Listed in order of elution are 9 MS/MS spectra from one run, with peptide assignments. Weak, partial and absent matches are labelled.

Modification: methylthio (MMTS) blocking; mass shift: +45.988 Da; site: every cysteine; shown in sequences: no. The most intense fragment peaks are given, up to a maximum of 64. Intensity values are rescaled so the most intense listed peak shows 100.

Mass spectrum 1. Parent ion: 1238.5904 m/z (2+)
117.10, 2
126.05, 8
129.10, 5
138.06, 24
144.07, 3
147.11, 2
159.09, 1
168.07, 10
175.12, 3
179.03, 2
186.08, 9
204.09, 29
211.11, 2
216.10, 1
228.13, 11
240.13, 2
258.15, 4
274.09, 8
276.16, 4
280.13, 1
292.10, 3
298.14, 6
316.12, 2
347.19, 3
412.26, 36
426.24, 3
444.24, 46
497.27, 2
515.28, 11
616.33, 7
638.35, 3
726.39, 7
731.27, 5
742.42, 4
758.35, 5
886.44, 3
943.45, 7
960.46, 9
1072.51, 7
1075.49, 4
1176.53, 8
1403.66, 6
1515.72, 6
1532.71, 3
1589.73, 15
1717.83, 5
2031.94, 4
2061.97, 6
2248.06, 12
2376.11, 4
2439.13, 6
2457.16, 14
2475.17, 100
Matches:
1. VQWTNEKGENLTDQSETAPAEK picked at isotope +1 (99%)
Precursor neutral mass: 2475.166 Da (M+1 peak)
Identified fragments: prec 2475.17 | y4 444.24 | y15 1589.73 | y20 2248.06 | b2 228.13 | y5 515.28 | y9 960.46 | y11 1176.53 | b9 1072.51 | y6 616.33 | b8 943.45 | y13 1403.66 | PAE internal 298.14 | b13 1515.72 | y19 2061.97 | y1-H2O 129.10 | y16 1717.83 | b6 758.35 | y10 1075.49 | y2 276.16 | b18 2031.94 | y21 2376.11 | y2-H2O 258.15 | y4-H2O 426.24 | y14 1532.71 | b7 886.44 | y3 347.19 | APA internal 240.13 | y5-H2O 497.27 | y1 147.11 | b2-NH3 211.11 | W immonium 159.09 | PAE-H2O internal 280.13 | TN internal 216.10

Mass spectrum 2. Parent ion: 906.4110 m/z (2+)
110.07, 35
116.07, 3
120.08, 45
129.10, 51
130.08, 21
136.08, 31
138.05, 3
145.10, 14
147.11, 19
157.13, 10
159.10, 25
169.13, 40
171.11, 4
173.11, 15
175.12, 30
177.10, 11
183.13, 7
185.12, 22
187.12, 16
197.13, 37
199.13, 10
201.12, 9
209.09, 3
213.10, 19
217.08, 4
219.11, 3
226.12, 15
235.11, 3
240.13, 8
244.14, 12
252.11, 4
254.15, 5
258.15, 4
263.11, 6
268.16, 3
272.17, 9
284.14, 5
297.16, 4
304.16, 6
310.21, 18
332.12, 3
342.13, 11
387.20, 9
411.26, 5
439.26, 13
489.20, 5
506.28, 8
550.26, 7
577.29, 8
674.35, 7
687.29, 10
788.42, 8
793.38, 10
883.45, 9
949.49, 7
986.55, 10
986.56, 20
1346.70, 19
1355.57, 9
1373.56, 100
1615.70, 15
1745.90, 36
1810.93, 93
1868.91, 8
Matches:
1. PVLEPQACSQYYPDR (60%)
2. something unlisted (40%)
Precursor neutral mass: 1810.807 Da
Identified fragments: y11 1373.56 | b2 197.13 | Y immonium 136.08 | y1 175.12 | b3 310.21 | y13 1615.70 | b4 439.26 | y11++ 687.29 | y11-H2O 1355.57 | y3 387.20 | y4 550.26 | a4 411.26 | PQA internal 297.16

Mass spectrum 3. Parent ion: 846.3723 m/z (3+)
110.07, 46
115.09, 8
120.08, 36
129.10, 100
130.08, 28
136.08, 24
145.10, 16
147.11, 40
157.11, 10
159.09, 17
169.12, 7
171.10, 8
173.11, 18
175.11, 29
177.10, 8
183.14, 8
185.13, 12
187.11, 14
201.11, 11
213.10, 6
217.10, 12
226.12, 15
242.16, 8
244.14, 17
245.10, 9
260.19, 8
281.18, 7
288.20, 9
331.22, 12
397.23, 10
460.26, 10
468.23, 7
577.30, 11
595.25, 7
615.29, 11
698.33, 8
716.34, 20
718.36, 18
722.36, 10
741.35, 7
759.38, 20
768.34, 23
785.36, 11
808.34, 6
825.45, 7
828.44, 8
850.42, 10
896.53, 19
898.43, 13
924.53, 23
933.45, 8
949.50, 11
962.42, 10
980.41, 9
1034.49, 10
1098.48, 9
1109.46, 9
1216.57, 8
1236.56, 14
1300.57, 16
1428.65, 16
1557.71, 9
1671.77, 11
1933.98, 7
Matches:
1. TATGHFTCLEKSDTM(+15.99)QCIEAIK picked at isotope +2 (90%)
Precursor neutral mass: 2536.095 Da (M+2 peak)
Identified fragments: H immonium 110.07 | y1 147.11 | F immonium 120.08 | b7 716.34 | a2 145.10 | y12 1428.65 | y11 1300.57 | y11-CH4SO 1236.56 | b6 615.29 | y7 850.42 | y6 722.36 | y13 1557.71 | b7-H2O 698.33 | b5 468.23

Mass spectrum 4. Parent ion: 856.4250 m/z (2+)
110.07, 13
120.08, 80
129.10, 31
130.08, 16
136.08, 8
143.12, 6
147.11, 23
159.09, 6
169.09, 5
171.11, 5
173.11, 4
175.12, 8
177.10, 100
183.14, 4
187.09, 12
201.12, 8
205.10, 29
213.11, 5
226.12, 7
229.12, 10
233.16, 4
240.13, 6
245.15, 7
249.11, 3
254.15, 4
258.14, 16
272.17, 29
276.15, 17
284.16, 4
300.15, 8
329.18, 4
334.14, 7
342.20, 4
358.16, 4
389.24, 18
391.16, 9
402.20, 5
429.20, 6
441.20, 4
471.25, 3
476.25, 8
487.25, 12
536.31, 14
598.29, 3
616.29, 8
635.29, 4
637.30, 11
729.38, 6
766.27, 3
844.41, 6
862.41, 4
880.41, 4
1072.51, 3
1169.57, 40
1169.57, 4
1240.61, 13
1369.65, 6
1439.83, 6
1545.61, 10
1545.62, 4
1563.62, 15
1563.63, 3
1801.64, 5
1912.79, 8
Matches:
1. LDIEAPDIDIEGPEGK picked at isotope +1 (98%)
Precursor neutral mass: 1710.835 Da (M+1 peak)
Identified fragments: y11 1169.57 | y1 147.11 | y12 1240.61 | y5 487.25 | b2 229.12 | y6 616.29 | y8 844.41 | y13 1369.65 | y7 729.38 | b3 342.20 | y10 1072.51 | b4 471.25

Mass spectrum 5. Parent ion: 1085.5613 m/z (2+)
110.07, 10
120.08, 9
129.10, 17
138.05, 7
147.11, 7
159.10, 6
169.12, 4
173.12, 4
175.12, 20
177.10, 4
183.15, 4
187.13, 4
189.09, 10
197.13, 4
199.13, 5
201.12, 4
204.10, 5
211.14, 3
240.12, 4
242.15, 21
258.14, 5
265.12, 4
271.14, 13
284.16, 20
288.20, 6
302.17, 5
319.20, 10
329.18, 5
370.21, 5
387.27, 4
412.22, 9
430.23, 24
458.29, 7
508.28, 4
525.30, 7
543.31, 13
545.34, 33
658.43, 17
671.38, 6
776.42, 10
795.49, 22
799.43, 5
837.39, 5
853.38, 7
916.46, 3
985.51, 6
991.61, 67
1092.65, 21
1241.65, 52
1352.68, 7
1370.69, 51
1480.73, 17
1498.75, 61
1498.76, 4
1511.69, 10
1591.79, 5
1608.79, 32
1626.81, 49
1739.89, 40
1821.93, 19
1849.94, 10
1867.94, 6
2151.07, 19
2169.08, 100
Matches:
1. TSLQLQQECTPVHISAVIR picked at isotope +1 (99%)
Precursor neutral mass: 2169.108 Da (M+1 peak)
Identified fragments: y9 991.61 | y13 1498.75 | y11 1241.65 | y12 1370.69 | y14 1626.81 | y15 1739.89 | y5 545.34 | y14-H2O 1608.79 | b4 430.23 | y7 795.49 | LQ internal 242.15 | y10 1092.65 | y1 175.12 | b3-H2O 284.16 | y13-H2O 1480.73 | y6 658.43 | b5 543.31 | y16-H2O 1849.94 | H immonium 110.07 | b13 1511.69 | b2 189.09 | b4-H2O 412.22 | b5-H2O 525.30 | y12-H2O 1352.68 | b6 671.38 | y2 288.20 | y16 1867.94 | QLQ internal 370.21 | b7 799.43 | SLQ internal 329.18 | b3 302.17 | y3 387.27 | SL internal 201.12 | PV internal 197.13

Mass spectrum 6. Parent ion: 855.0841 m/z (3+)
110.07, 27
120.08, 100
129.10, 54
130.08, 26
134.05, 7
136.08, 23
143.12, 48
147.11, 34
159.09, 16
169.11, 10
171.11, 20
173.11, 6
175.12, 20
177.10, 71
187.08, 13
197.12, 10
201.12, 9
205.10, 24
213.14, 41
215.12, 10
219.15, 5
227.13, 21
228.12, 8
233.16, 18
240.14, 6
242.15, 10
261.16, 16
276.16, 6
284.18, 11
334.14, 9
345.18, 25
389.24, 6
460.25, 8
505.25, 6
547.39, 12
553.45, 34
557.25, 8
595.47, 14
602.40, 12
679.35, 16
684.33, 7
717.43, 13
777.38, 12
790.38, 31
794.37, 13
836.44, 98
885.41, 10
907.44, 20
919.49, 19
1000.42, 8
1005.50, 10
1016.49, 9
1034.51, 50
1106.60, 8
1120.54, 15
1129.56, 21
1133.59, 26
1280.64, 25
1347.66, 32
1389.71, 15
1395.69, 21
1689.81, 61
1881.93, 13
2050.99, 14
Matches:
1. GILNN(+0.98)GHSFQVDFVDSDDRSVLK (75%)
2. GILN(+0.98)NGHSFQVDFVDSDDRSVLK (10%)
3. something unlisted (15%)
Precursor neutral mass: 2562.230 Da
Identified fragments for the first candidate: F immonium 120.08 | y9 1034.51 | a2 143.12 | y1 147.11 | H immonium 110.07 | y10 1133.59 | y11 1280.64 | y12 1395.69 | y8 919.49 | y18 2050.99 | b8 794.37 | y6 717.43 | y5 602.40 | y9-H2O 1016.49 | y8++ 460.25

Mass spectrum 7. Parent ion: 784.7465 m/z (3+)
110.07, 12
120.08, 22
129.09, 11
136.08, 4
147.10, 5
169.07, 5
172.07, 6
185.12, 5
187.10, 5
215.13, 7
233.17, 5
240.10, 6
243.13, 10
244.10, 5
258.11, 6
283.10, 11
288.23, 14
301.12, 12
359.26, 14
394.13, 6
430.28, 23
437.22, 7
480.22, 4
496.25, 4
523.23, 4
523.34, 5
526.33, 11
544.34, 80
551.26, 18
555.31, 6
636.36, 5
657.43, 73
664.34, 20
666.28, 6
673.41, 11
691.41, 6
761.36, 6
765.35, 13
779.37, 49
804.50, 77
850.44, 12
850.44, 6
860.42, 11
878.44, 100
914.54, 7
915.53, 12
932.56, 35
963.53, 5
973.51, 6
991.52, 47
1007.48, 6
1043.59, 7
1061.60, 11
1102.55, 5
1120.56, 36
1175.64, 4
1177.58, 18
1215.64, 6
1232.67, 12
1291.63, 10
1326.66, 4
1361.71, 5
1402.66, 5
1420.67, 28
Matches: unidentified
Precursor neutral mass: 2351.218 Da

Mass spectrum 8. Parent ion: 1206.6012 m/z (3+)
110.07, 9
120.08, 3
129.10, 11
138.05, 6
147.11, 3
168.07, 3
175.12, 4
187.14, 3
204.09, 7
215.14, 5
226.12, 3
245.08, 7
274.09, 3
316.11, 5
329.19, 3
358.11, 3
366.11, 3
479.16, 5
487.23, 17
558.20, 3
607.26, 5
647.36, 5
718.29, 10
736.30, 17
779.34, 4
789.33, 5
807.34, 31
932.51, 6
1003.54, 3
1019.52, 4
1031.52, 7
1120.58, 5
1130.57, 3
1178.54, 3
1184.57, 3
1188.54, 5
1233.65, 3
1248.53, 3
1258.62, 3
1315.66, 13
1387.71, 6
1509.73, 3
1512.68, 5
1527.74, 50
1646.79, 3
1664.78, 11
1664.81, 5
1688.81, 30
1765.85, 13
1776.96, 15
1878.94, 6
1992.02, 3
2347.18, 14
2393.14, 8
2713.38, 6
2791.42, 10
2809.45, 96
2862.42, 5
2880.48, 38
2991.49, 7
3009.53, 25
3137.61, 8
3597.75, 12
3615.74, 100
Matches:
1. LTCDKEAPSSTSVFILITHPDGQVSLQSEPSQR picked at isotope +1 (99%)
Precursor neutral mass: 3616.782 Da (M+1 peak)
Identified fragments: y14 1527.74 | b7 807.34 | b6 736.30 | y16 1765.85 | y12 1315.66 | b6-H2O 718.29 | H immonium 110.07 | y9 1031.52 | y17 1878.94 | y25 2713.38 | b5 607.26 | y15 1664.81 | b7-H2O 789.33 | b2 215.14 | b14 1512.68 | b4 479.16 | y1 175.12 | a7 779.34 | b12-H2O 1248.53 | y14-H2O 1509.73 | y10 1130.57 | y18 1992.02 | y15-H2O 1646.79 | a2 187.14 | F immonium 120.08

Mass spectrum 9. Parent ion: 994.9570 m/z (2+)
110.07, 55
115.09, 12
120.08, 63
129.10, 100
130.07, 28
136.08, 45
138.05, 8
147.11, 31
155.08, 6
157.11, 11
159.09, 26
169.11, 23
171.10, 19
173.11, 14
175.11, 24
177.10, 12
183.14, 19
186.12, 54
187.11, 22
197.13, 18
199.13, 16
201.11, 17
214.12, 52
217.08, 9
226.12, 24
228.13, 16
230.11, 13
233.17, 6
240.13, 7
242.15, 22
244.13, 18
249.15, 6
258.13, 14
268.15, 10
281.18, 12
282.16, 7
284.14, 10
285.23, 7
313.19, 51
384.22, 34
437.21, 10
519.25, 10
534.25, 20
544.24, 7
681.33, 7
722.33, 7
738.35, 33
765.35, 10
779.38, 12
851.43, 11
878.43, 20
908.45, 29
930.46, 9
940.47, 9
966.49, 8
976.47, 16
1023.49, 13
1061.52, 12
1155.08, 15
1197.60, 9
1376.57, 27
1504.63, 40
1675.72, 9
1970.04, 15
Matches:
1. NVVAVGAGFCDGLGFGDNTK picked at isotope +2 (99%)
Precursor neutral mass: 1987.899 Da (M+2 peak)
Identified fragments: F immonium 120.08 | a2 186.12 | b2 214.12 | b3 313.19 | y15 1504.63 | b4 384.22 | y7 738.35 | y1 147.11 | y9 908.45 | y13 1376.57 | y5 534.25 | y10 1023.49 | y8 851.43 | y6 681.33

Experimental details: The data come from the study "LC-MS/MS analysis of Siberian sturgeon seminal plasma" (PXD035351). Taxon: Acipenser baerii. Proteomic characterisation of seminal plasma from mature male Siberian sturgeon after hormone-induced spermiation, combining gel-free LC-MS/MS with 2DE and blue native/SDS-PAGE. There are no experimental groups; six males were sampled and each sample was acquired over several MS1 scan ranges. The digestion used trypsin. Measured on Orbitrap Exploris 480.